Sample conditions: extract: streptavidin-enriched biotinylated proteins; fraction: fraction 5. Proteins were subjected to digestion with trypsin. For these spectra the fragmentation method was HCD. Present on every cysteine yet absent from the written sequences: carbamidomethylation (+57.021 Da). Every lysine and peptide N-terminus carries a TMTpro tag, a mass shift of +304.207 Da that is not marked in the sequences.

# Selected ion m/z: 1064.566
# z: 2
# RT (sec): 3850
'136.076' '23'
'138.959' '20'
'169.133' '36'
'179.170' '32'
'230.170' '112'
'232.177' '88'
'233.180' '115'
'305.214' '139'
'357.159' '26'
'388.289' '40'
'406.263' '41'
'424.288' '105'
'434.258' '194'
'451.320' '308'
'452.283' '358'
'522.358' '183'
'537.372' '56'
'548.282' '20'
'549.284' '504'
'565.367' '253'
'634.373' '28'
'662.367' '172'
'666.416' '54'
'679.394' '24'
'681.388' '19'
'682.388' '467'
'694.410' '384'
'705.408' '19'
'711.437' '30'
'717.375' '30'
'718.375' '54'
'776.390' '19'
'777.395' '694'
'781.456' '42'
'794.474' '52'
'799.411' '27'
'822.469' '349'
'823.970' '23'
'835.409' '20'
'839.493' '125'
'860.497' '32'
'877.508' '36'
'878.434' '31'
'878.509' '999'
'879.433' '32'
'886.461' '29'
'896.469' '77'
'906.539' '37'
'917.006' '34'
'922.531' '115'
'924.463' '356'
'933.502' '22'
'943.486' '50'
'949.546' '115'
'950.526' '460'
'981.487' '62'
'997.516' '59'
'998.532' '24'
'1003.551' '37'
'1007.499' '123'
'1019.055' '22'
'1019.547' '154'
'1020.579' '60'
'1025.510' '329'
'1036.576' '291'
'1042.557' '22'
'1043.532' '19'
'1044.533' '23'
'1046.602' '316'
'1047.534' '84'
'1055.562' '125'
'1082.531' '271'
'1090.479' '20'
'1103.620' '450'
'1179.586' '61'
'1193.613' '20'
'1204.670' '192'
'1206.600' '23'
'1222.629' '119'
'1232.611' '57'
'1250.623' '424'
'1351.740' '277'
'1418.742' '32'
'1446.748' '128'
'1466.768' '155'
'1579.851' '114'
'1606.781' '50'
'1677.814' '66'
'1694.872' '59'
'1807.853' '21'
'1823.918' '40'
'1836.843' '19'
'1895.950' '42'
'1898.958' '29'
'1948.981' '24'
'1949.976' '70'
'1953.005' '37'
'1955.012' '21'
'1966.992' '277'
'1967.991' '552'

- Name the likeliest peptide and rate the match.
  EDIDFTGPAPVCAK
Confidence: 99%
Close rivals: none in contention

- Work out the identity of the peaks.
  305.214: intact tag, 357.159: internal PVC, 406.263: a1, 434.258: b1, 451.320: y1, 522.358: y2, 549.284: b2, 634.373: a3, 662.367: b3, 682.388: y3, 777.395: b4, 781.456: y4, 878.509: y5, 896.469: a5, 924.463: b5, 949.546: y6, 997.516: a6, 1007.499: b6-H2O, 1025.510: b6, 1046.602: y7, 1055.562: prec-H2O(2+), 1082.531: b7, 1103.620: y8, 1179.586: b8, 1204.670: y9, 1222.629: a9, 1232.611: b9-H2O, 1250.623: b9, 1351.740: y10, 1418.742: a11, 1446.748: b11, 1466.768: y11, 1579.851: y12, 1606.781: b12, 1677.814: b13, 1694.872: y13

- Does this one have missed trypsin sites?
  Count: 0.